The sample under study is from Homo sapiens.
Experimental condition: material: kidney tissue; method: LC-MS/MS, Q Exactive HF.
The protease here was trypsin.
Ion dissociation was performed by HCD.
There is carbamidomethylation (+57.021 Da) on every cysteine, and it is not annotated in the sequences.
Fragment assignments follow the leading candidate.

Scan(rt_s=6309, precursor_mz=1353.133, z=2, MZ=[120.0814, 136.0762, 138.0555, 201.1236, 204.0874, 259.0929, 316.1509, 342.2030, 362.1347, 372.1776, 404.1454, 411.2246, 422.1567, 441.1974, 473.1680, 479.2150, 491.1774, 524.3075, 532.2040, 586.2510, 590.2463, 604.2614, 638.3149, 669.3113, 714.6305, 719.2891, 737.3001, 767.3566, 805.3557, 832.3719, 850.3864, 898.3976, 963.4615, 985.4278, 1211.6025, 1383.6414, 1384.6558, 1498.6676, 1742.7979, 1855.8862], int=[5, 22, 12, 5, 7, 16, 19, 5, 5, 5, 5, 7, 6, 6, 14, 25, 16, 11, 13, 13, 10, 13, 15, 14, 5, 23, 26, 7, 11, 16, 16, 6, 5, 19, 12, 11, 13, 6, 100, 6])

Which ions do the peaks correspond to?
638.31 = y6; 767.36 = y7 +E; 898.40 = y8 +M; 985.43 = y9 +S; 1211.60 = y11 +LL; 1383.64 = y13 +GD; 1498.67 = y14 +D; 1742.80 = y16 +PF; 1855.89 = y17 +I; 259.09 = b2 +EE; 422.16 = b3 +Y; 737.30 = b6 +SLD; 850.39 = b7 +L; 963.46 = b8 +I; 404.15 = b3-H2O; 491.18 = b4-H2O; 604.26 = b5-H2O; 719.29 = b6-H2O; 832.37 = b7-H2O; 201.12 = internal-SL; 316.15 = internal-SLD; 342.20 = internal-LDL; 479.22 = internal-YSLD; 532.20 = internal-PFDGD; 120.08 = immonium F; 136.08 = immonium Y; 1384.66 = y13 13C

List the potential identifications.
#1 EEYSLDLIPFDGDLLSMESEGAFK	0.99

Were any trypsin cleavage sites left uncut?
No missed sites.

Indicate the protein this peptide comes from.
Vacuolar protein sorting-associated protein 33A (VPS33A, Q96AX1), residues 138 to 161.

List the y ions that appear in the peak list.
y6, y7, y8, y9, y11, y13, y14, y16 and y17.